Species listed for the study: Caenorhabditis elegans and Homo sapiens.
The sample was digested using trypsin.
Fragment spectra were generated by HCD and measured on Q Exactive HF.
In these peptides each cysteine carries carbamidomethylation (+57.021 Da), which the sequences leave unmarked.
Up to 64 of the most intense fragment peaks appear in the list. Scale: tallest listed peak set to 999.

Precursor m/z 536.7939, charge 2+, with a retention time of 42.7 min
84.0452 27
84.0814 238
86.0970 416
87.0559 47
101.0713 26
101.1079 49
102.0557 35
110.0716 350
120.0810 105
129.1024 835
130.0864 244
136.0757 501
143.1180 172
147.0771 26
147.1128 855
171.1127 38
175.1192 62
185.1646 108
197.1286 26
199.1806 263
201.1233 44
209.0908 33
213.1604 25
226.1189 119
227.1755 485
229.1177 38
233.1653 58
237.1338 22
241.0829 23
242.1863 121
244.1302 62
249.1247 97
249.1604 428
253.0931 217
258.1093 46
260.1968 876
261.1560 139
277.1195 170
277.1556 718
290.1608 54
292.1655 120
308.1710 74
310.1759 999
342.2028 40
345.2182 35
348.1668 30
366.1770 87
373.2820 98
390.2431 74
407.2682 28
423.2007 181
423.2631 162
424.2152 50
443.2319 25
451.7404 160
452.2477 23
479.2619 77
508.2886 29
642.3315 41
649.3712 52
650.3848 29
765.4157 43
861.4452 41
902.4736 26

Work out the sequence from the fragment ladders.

Precursor m/z = 536.7939, charge = 2+, neutral mass = 1071.573 Da.

y ions, from the C-terminus, starting at water plus a proton (19.018):
y1 147.1128: +128.0950 = K
y2 261.1560: +114.0432 = N
y3 424.2152: +163.0592 = Y
y5 650.3848: +226.1696 = a gap consistent with L/I + L/I
y6 765.4157: +115.0309 = D
y7 902.4736: +137.0579 = H
Between the last y ion and the whole peptide (MH+): 170.11 = a gap that could be A + V, or G + L/I

With a proton (1.007) as the starting point, the b ladder from the N-terminus reads:
b2 171.1127: +170.1054 = a gap that could be A + V, or G + L/I
b3 308.1710: +137.0583 = H
b4 423.2007: +115.0297 = D
b6 649.3712: +226.1705 = a gap consistent with L/I + L/I
What remains between the final b ion and the whole peptide (MH+, less water)? 405.20 = unidentified residues

These singly charged ions give only part of the sequence: [170.1054]HD[226.1705]YNK.

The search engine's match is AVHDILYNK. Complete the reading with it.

170.1054: AV, 170.106 by calculation
226.1705: IL, 226.168 by calculation
Peptide mass: 1071.571 Da (calculated).

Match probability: 0.99
Assignments: K-NH3 immonium (84.0814), L/I immonium (86.0970), N immonium (87.0559), K immonium (101.1079), H immonium (110.0716), y1-H2O (129.1024), y1-NH3 (130.0864), Y immonium (136.0757), a2 (143.1180), y1 (147.1128), b2 (171.1127), y2-NH3 (244.1302), y2 (261.1560), b3-H2O (290.1608), b3 (308.1710), internal-DIL (342.2028), internal-HDI (366.1770), b4 (423.2007), y3 (424.2152), y7-NH3++ (443.2319), y7++ (451.7404), internal-HDIL (479.2619), b6 (649.3712), y5 (650.3848), y6 (765.4157), y7 (902.4736)